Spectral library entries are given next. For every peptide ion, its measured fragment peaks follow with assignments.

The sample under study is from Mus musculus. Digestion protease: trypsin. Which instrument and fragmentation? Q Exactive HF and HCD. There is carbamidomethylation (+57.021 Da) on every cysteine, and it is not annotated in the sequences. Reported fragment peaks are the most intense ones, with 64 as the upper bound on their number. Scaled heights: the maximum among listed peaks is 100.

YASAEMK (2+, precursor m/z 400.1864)
(120.080 8)
(129.102 62) <y1-H2O>
(130.086 39) <y1-NH3>
(136.075 32) <Imm-Y>
(141.065 8)
(147.112 61) <y1>
(151.086 3)
(159.076 6)
(175.118 15)
(179.081 9)
(180.112 8)
(181.096 59)
(187.070 10)
(187.086 3)
(196.107 3)
(201.122 5)
(207.111 10) <a2>
(208.107 16)
(209.091 57)
(224.102 4)
(235.107 3) <b2>
(244.091 10)
(247.620 4)
(249.122 5)
(252.133 7)
(260.195 24)
(261.618 4)
(263.123 5)
(278.152 6) <y2>
(288.117 3) <int. SAE>
(288.202 4)
(297.118 3)
(315.129 19)
(336.189 20)
(349.149 6)
(370.243 9)
(371.227 20)
(382.699 3)
(383.193 3)
(388.254 15)
(391.212 100)
(394.170 31)
(395.150 9)
(411.197 11)
(412.178 7)
(412.254 6)
(486.256 7)
(494.234 7)
(503.280 30)
(522.229 45)
(525.235 5)
(540.350 3)
(556.308 4)
(557.293 4)
(559.318 13)
(565.264 8) <y5>
(571.318 6)
(574.317 68)
(607.317 17)
(635.312 14)
(636.306 10) <y6>
(653.322 6)
(671.372 7)
(703.408 4)
Chance of being right: 95%